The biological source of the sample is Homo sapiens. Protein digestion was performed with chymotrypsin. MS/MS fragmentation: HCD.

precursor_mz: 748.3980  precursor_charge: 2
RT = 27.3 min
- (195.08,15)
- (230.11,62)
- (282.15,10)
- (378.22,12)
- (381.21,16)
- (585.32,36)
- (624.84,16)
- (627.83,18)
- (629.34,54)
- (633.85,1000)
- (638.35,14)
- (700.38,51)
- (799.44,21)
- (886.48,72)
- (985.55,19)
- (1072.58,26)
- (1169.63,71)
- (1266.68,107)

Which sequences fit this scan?
* TQPPSVSVAPGQTAR, 0.99

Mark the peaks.
b(2) 230.11, PPS internal 282.15, PPSV internal 381.21, y(12)²⁺ 585.32, y(13)-H2O²⁺ 624.84, y(6) 629.34, y(13)²⁺ 633.85, y(7) 700.38, y(8) 799.44, y(9) 886.48, y(10) 985.55, y(11) 1072.58, y(12) 1169.63, y(13) 1266.68

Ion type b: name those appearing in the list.
b2.